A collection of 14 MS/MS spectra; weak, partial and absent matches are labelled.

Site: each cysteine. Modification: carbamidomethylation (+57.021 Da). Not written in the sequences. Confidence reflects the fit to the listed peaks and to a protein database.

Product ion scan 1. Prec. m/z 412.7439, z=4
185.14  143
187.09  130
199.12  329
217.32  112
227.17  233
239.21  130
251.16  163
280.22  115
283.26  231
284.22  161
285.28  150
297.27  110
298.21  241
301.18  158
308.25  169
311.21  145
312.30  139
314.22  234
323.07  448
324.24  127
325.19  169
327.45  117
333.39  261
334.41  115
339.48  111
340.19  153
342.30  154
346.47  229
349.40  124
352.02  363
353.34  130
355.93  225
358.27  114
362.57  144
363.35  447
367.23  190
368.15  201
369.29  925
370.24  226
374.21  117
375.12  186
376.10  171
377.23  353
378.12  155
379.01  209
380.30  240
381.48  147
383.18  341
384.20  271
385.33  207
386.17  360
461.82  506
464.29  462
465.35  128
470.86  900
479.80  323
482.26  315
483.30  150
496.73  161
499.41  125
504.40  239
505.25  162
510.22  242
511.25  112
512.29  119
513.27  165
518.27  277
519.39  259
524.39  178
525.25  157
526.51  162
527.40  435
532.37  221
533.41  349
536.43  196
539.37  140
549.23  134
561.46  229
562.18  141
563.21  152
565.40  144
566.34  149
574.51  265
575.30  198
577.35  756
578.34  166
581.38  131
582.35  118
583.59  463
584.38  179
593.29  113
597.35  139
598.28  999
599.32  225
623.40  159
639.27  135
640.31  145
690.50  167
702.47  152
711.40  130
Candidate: R[Label:13C(6)]AVMLLHTHTITSR[Label:13C(6)]
Assignment confidence: confident, 98%
Peak annotations:
333.39 b3+
369.29 y3+
370.24 y3+ isotope
464.29 b4+
465.35 b4+ isotope
479.80 y8++
482.26 y4+
533.41 b9++
536.43 y9++
577.35 b5+
578.34 b5+ isotope
583.59 y5+ or b10++
690.50 b6+

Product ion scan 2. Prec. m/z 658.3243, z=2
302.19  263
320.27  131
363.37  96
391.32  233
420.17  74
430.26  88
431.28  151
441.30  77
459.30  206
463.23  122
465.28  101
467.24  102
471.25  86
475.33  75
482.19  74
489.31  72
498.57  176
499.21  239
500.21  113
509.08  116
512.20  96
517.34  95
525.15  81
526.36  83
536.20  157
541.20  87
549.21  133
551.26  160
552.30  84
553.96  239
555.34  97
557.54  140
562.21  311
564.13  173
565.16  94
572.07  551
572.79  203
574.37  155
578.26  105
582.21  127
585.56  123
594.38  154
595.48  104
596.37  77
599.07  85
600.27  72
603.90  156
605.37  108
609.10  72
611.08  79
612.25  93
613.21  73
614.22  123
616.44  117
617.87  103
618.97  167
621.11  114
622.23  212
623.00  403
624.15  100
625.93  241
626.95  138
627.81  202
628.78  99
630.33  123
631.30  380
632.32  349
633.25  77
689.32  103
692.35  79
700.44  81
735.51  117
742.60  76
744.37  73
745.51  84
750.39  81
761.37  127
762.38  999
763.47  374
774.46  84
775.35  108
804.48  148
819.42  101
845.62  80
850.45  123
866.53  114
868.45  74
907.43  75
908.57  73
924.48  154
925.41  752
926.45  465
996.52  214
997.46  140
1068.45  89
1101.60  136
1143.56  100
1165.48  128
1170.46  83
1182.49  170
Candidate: ATFAYISNCHK[Label:2H(4)]
Assignment confidence: confident, 99%
Peak annotations:
302.19 b3-H2O+
320.27 b3+
391.32 b4+
463.23 y7++
536.20 b5-H2O+
562.21 y4+
572.07 y9++
623.00 y10++
744.37 y6-H2O+
762.38 y6+
763.47 y6+ isotope
868.45 b8+
907.43 y7-H2O+
925.41 y7+
926.45 y7+ isotope
996.52 y8+
997.46 y8+ isotope
1143.56 y9+
1165.48 b10+

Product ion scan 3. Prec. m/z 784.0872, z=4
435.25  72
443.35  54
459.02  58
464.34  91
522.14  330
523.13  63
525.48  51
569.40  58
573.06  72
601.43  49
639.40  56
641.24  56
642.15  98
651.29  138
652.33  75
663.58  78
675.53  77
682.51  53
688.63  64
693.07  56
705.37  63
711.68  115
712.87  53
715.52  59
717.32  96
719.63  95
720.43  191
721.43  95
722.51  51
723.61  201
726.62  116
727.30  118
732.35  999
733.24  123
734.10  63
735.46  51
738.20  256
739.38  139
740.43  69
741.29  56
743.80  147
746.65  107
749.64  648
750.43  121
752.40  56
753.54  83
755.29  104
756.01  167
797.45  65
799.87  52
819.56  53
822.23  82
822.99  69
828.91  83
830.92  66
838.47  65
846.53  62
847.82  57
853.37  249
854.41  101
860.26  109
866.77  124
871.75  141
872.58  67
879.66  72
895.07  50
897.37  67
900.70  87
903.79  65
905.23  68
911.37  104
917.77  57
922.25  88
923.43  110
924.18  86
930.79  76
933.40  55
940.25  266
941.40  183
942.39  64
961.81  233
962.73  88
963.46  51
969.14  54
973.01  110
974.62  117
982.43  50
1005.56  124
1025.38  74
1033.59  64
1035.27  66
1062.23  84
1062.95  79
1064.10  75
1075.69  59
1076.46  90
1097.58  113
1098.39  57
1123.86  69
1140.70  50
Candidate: NK[Label:13C(6)15N(2)]DQSEQETSDADQHVTSNASDSESSYR[Label:13C(6)15N(4)]
Assignment confidence: confident, 99%
Peak annotations:
522.14 y4+
523.13 y4+ isotope
651.29 y5+
652.33 y5+ isotope
732.35 b20+++
738.20 y6+
739.38 y6+ isotope
853.37 y7+
854.41 y7+ isotope
922.25 y8-H2O+
940.25 y8+
941.40 y8+ isotope
961.81 b17++ or y26+++
1097.58 b20++

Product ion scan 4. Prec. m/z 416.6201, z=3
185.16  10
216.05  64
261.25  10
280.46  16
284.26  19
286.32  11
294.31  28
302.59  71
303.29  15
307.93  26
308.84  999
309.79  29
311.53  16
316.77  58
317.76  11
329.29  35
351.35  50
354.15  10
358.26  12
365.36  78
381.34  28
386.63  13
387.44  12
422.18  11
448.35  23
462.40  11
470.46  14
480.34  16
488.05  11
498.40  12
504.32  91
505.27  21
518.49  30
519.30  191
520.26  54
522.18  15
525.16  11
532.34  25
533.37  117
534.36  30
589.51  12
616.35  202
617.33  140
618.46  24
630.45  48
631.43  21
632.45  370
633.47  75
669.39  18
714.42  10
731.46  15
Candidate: no peptide assigned

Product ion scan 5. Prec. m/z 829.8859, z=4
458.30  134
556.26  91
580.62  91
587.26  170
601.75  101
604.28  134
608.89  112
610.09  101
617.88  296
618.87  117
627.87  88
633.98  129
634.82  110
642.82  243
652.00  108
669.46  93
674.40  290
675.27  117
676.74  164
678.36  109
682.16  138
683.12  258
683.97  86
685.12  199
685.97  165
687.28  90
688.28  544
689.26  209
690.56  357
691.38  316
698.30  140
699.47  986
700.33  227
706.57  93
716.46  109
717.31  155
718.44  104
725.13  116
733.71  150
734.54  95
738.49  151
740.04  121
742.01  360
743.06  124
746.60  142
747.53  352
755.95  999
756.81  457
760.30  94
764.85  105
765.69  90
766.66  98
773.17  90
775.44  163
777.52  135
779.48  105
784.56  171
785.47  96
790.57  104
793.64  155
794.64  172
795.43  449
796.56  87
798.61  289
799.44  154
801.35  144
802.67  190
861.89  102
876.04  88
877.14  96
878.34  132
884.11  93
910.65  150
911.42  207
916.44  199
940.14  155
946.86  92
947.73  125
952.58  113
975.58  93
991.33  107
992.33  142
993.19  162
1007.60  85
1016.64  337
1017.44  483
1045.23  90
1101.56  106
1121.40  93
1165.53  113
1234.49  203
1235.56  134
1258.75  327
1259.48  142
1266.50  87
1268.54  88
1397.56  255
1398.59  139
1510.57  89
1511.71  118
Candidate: SDEPAR[Label:13C(6)15N(4)]DDAAVETAEEAK[Label:13C(6)15N(2)]EPAEADITELCR[Label:13C(6)15N(4)]
Assignment confidence: confident, 99%
Peak annotations:
458.30 y3+
587.26 y4+
688.28 y5+
689.26 y5+ isotope
775.44 b15-H2O++ or y13++
784.56 b15++
801.35 y6+
878.34 b8-H2O+
916.44 y7+
940.14 y16++ or y25+++
952.58 b18++
975.58 y17++
1017.44 b19++
1165.53 b22++
1258.75 b24++
1266.50 b12+
1268.54 y23++

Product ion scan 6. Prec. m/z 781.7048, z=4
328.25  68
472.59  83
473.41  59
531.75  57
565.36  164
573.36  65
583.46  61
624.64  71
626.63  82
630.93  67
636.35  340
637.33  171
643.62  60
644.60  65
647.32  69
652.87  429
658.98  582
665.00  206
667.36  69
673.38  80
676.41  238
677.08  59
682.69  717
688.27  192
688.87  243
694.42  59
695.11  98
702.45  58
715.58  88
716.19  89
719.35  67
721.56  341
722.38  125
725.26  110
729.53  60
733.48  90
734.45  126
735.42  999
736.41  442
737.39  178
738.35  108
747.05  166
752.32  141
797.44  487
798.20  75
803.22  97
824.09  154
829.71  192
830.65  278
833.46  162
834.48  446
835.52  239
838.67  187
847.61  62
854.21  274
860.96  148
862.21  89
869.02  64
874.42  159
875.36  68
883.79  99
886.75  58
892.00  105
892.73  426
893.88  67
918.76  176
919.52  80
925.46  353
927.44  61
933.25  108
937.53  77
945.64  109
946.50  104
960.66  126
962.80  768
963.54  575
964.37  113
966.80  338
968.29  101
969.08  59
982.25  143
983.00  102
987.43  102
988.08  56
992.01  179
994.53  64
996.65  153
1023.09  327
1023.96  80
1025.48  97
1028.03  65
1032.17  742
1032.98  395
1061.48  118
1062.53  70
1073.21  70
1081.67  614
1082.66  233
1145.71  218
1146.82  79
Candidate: LLTPSIHLISGHAHVVSQTAVQVVADVLSK[Label:2H(4)]
Assignment confidence: confident, 99%
Peak annotations:
328.25 b3+
565.36 y5+
636.35 y6+
637.33 y6+ isotope
665.00 y19+++ or b19+++
721.56 b21+++
735.42 y7+
736.41 y7+ isotope
797.44 b23+++
824.09 y16++
834.48 y8+
835.52 y8+ isotope
838.67 b16++
892.73 y17++
925.46 b27+++
962.80 y9+
966.80 y28+++
996.65 y19++ or b19++
1023.09 b20-H2O++
1032.17 b20++
1061.48 y10+
1062.53 y10+ isotope
1081.67 b21++
1145.71 b22++

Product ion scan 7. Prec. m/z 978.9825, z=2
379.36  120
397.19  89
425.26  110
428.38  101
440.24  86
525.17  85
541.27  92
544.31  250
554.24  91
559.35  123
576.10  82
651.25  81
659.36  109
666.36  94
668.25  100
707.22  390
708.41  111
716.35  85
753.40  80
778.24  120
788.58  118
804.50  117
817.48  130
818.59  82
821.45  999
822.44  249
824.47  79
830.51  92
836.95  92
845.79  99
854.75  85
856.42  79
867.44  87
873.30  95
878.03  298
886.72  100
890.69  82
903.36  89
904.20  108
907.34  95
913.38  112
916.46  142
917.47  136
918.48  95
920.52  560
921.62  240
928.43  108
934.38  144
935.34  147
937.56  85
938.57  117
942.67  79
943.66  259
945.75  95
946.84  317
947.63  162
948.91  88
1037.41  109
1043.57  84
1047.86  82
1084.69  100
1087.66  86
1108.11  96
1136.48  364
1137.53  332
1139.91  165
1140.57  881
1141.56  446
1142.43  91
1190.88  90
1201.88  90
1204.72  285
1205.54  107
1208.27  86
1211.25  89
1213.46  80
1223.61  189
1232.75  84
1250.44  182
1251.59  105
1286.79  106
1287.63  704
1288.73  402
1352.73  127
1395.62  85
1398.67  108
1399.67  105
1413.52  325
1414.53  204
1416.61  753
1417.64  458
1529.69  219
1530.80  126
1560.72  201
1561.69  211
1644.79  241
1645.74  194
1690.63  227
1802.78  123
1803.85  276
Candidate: IAQDLEM[Oxidation]YGVNYFEIK[Label:13C(6)15N(2)]
Assignment confidence: confident, 98%
Peak annotations:
397.19 y3+
541.27 b5+
544.31 y4+
707.22 y5+
708.41 y5+ isotope
817.48 b7+
818.59 b7+ isotope
821.45 y6+
822.44 y6+ isotope
920.52 y7+
921.62 y7+ isotope
1037.41 b9+
1136.48 b10+
1137.53 b10+ isotope
1140.57 y9+
1141.56 y9+ isotope
1287.63 y10+
1288.73 y10+ isotope
1395.62 b12-H2O+
1398.67 y11-H2O+
1399.67 y11-H2O+ isotope
1413.52 b12+
1414.53 b12+ isotope
1416.61 y11+
1417.64 y11+ isotope
1529.69 y12+
1530.80 y12+ isotope
1560.72 b13+
1561.69 b13+ isotope
1644.79 y13+
1645.74 y13+ isotope
1802.78 b15+

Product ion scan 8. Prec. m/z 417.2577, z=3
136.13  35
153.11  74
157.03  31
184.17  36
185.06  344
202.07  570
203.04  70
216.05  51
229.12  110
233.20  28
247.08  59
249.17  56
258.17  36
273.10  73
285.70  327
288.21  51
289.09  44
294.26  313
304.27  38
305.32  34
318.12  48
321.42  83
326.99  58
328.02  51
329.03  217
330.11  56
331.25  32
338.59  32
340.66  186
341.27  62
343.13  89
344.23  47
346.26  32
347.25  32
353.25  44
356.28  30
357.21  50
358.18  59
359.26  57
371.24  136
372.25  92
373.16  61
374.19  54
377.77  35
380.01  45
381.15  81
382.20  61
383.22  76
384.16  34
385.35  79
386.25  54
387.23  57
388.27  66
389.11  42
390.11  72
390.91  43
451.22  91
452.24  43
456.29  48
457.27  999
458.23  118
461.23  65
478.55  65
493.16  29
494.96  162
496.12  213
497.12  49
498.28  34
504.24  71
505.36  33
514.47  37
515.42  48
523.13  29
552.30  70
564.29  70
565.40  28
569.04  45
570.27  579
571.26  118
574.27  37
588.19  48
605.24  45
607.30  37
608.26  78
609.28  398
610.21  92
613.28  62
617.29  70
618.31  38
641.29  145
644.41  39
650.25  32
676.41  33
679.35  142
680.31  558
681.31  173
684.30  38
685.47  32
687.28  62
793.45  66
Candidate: K[Label:2H(4)]AYELALYLR[Label:13C(6)]
Assignment confidence: confident, 98%
Peak annotations:
229.12 y3++
285.70 y4++
294.26 y2+
321.42 y5++
340.66 b6++
457.27 y3+
458.23 y3+ isotope
496.12 b4+
497.12 b4+ isotope
570.27 y4+
571.26 y4+ isotope
609.28 b5+
610.21 b5+ isotope
641.29 y5+
680.31 b6+
681.31 b6+ isotope
793.45 b7+

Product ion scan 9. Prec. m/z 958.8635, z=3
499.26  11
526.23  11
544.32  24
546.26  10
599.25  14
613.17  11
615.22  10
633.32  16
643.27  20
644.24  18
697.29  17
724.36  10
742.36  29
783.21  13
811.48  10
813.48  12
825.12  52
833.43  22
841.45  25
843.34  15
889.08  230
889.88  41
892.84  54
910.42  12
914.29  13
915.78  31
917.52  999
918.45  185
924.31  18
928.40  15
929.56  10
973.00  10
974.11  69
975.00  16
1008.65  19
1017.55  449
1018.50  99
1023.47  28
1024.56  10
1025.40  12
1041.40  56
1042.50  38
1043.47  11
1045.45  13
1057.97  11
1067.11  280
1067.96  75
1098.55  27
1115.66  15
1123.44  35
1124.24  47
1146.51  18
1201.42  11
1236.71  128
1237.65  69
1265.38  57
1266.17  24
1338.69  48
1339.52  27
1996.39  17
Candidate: VVFGPELVSLGPEEQFTVLSLSAGR[Label:13C(6)15N(4)]PK[Label:13C(6)15N(2)]
Assignment confidence: confident, 99%
Peak annotations:
742.36 b7+
825.12 y23+++
833.43 y8+
841.45 b8+
889.08 y16++
892.84 y25+++
915.78 b17++
917.52 y17++
974.11 y18++
1017.55 y19++
1023.47 b10-H2O+
1024.56 b10-H2O+ isotope
1041.40 b10+
1042.50 b10+ isotope
1067.11 y20++
1098.55 b11+
1123.44 y21++
1236.71 y23++
1265.38 y24++
1338.69 y25++

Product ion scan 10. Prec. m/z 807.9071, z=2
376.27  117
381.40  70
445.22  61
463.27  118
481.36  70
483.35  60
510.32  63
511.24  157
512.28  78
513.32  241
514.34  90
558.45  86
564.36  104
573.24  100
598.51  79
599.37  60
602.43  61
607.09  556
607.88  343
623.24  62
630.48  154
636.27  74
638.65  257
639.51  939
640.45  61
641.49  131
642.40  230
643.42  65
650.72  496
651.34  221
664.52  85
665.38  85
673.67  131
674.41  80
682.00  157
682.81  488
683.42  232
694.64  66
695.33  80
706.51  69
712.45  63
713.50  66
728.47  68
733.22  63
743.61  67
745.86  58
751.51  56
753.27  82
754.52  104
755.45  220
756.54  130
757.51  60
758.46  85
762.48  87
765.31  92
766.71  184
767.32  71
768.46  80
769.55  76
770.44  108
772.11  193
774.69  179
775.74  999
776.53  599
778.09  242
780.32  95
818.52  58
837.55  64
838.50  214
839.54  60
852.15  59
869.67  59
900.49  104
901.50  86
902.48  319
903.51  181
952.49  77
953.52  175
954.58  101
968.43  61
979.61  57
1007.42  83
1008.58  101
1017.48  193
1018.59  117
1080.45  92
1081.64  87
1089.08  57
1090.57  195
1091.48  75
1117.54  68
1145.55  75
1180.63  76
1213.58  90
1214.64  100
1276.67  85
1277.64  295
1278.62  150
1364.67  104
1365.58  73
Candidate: SYSPYDM[Oxidation]LESIR[Label:13C(6)]K[Label:2H(4)]
Assignment confidence: confident, 99%
Peak annotations:
513.32 y4+
514.34 y4+ isotope
639.51 y10++
642.40 y5+
643.42 y5+ isotope
682.81 y11++
695.33 b6-H2O+
755.45 y6+
756.54 y6+ isotope
902.48 y7+
903.51 y7+ isotope
1017.48 y8+
1018.59 y8+ isotope
1180.63 y9+
1277.64 y10+
1278.62 y10+ isotope
1364.67 y11+
1365.58 y11+ isotope

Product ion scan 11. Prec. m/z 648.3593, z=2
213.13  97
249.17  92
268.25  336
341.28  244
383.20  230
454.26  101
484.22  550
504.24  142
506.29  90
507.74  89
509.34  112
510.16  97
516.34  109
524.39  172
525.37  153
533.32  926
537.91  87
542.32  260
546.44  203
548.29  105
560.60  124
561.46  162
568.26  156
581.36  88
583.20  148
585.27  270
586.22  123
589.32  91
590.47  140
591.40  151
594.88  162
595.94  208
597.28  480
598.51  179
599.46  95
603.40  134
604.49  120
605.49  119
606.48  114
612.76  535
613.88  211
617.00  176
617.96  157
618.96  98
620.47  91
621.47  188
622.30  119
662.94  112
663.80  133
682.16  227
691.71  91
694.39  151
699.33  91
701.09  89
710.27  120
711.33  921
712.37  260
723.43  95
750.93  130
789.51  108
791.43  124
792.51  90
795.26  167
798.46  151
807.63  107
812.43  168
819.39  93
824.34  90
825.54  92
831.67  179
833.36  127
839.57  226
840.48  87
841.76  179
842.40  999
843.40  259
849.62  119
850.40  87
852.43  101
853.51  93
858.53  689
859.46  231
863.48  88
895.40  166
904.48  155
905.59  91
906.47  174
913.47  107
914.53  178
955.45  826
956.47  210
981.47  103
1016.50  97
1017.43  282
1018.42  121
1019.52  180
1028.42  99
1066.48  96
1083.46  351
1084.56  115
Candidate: VLQLMNLTDSR[Label:13C(6)]
Assignment confidence: confident, 99%
Peak annotations:
213.13 b2+
268.25 y2+
341.28 b3+
383.20 y3+
454.26 b4+
484.22 y4+
568.26 b5-NH3+
585.27 b5+
586.22 b5+ isotope
597.28 y5+
699.33 b6+
711.33 y6+
712.37 y6+ isotope
812.43 b7+
824.34 y7-H2O+
842.40 y7+
843.40 y7+ isotope
913.47 b8+
955.45 y8+
956.47 y8+ isotope
1028.42 b9+
1066.48 y9-NH3+
1083.46 y9+
1084.56 y9+ isotope

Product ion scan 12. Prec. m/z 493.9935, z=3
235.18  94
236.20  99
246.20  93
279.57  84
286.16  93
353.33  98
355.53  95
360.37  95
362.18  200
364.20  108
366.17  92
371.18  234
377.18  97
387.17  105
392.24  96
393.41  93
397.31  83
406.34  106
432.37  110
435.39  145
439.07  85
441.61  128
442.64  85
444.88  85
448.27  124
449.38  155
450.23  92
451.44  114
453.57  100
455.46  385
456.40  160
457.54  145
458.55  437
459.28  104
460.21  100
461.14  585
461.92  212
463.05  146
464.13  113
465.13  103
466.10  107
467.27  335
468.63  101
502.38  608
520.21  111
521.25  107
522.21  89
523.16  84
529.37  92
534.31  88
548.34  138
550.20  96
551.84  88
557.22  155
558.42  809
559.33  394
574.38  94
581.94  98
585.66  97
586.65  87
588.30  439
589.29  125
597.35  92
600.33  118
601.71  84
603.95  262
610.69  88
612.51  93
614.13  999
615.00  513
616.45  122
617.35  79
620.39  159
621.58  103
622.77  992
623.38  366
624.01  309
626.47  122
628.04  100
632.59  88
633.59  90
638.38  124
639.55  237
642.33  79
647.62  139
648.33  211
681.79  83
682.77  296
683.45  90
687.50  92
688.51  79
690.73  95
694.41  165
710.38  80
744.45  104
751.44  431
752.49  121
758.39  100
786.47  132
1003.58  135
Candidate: VK[Label:13C(6)15N(2)]QLPLVK[Label:13C(6)15N(2)]PYLR[Label:13C(6)15N(4)]
Assignment confidence: confident, 99%
Peak annotations:
236.20 b2+
364.20 b3+
397.31 y6++
461.14 y3+
502.38 y8++
558.42 y4+
559.33 y4+ isotope
574.38 b5+
622.77 y10++
687.50 b6+
694.41 y5+
786.47 b7+
1003.58 y8+

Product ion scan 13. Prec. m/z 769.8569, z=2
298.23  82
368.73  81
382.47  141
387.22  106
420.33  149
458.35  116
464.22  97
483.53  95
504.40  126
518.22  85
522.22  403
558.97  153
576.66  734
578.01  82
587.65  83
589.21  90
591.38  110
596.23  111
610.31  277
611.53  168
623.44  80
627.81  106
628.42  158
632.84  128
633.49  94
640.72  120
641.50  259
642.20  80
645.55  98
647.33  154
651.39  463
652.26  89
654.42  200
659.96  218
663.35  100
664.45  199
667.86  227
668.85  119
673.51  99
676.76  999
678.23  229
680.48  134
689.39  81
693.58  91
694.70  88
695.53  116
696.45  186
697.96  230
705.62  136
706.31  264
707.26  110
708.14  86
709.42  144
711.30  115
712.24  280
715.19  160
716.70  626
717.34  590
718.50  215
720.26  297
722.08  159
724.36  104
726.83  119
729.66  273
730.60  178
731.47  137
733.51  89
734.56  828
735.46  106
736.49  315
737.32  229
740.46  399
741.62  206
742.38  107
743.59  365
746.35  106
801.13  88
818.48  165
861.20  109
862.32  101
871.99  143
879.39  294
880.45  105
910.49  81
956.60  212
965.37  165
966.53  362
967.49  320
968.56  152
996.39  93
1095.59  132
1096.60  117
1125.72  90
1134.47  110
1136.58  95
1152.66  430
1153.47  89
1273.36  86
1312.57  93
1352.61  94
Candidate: ADAEGESDLENSR[Label:13C(6)15N(4)]K[Label:13C(6)15N(2)]
Assignment confidence: confident, 99%
Peak annotations:
387.22 b4+
522.22 y4+
576.66 y10++
641.50 y11++
642.20 b7-H2O+
651.39 y5+
652.26 y5+ isotope
676.76 y12++
734.56 y13++
879.39 y7+
880.45 y7+ isotope
966.53 y8+
1095.59 y9+
1152.66 y10+
1153.47 y10+ isotope
1352.61 y12+

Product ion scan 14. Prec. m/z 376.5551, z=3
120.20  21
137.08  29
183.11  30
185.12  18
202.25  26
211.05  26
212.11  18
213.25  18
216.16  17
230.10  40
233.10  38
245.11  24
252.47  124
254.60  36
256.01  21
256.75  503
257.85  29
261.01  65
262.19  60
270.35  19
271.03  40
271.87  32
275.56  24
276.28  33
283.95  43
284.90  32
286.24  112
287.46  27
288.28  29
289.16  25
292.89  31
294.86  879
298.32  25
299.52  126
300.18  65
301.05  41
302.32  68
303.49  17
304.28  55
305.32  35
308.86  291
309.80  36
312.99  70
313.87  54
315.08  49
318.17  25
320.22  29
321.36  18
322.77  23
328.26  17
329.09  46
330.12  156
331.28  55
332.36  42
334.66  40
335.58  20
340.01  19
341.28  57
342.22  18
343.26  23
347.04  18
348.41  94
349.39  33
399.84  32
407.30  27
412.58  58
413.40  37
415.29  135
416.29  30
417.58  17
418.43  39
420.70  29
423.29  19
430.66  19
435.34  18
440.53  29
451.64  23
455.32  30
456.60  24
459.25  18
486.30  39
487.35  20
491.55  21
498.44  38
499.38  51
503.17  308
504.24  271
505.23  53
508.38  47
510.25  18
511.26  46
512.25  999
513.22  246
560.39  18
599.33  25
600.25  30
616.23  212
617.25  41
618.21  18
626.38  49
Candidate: EK[Label:13C(6)15N(2)]R[Label:13C(6)15N(4)]ALGNWK[Label:13C(6)15N(2)]
Assignment confidence: fairly confident, 90%
Peak annotations:
252.47 b4++
256.75 y4++
299.52 b5-H2O++
308.86 b5++
348.41 y6++
415.29 b3-NH3+
416.29 b3-NH3+ isotope
503.17 b4+
512.25 y4+
513.22 y4+ isotope
616.23 b5+
617.25 b5+ isotope

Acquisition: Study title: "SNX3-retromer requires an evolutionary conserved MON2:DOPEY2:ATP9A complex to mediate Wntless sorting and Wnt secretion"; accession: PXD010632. Sample source (organism): Homo sapiens. Sample conditions: strain: RPE-1; material: cell lysate; extract: GFP nanotrap immunoprecipitation; silac channels: GFP (light), GFP-SNX3 (medium), GFP-SNX12 (heavy). The peptides come from proteins digested with trypsin. The instrument in this experiment was LTQ Orbitrap Velos; ions were fragmented by CID. Fragment masses are of low resolution, good to about 0.5 m/z.